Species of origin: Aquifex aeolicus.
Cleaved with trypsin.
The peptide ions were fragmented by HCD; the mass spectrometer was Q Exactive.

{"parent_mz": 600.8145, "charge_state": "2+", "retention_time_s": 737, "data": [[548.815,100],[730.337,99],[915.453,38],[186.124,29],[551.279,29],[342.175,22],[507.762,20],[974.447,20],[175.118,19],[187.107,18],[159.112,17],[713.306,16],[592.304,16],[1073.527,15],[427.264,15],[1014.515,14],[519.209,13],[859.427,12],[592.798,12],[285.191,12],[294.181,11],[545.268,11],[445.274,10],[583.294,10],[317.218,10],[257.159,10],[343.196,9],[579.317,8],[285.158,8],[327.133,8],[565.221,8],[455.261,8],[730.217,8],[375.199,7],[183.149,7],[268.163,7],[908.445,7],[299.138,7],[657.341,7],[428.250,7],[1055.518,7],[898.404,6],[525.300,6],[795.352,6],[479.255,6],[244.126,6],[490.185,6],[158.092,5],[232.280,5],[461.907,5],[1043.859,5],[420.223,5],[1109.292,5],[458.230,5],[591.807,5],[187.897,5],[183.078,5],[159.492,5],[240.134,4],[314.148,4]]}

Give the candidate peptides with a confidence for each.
{"VSVGKPEENNK": "99%"}

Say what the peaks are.
a2 159.112
b2 187.107
y2-NH3 244.126
b3-H2O 268.163
int VGK 285.191
b4 343.196
y3 375.199
y8²⁺ 458.230
y9²⁺ 507.762
y10²⁺ 551.279
parent-H2O²⁺ 591.807
parent-NH3²⁺ 592.304
y6-NH3 713.306
y6 730.337
y8 915.453
y9 1014.515